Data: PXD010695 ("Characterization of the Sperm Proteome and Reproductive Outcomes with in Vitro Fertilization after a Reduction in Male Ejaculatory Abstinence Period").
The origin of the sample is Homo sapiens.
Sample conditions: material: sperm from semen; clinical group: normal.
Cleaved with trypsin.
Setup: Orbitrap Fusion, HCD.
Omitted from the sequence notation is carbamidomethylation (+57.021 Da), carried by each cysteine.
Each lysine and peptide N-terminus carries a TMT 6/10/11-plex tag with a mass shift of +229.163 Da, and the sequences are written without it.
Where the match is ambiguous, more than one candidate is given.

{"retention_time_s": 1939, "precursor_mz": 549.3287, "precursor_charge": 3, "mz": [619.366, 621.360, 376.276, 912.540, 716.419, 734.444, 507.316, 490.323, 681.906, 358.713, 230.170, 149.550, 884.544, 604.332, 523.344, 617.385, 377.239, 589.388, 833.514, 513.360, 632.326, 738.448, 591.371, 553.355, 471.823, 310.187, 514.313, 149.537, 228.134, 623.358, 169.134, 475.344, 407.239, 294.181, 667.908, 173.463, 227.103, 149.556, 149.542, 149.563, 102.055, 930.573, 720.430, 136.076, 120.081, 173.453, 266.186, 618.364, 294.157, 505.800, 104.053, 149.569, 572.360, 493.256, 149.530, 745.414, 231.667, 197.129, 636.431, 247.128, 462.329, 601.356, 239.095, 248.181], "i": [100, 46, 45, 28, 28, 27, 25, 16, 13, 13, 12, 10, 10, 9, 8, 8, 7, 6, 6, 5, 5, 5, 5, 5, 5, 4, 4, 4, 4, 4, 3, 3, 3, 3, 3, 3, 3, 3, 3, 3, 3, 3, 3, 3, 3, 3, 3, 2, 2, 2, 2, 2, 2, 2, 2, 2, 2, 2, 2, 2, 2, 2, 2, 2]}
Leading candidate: FIEPPVLNMK (confidence 0.99)
Calculated mass: 1644.9679 Da
Bonds covered: 9 of 9
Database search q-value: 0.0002
Protein: Dynein axonemal heavy chain 2 (DNAH2, Q9P225)
Order not fixed by the main ion series: none
Explained peaks: y1+ at 376.276, y2+ at 507.316, y3+ at 621.360, y4+ at 734.444, y5+ at 833.514, y6+ at 930.573, y7++ at 514.313, b1+ at 377.239, b2+ at 490.323, b3+ at 619.366, b4+ at 716.419, b6+ at 912.540, y3-NH3+ at 604.332, y7-NH3++ at 505.800, b3-H2O+ at 601.356, a2+ at 462.329, a3+ at 591.371, a6+ at 884.544, PV-CO internal at 169.134, PV internal at 197.129, EP internal at 227.103, LN internal at 228.134, PPV internal at 294.181, immonium E at 102.055, immonium M at 104.053, immonium F at 120.081, tag ion at 230.170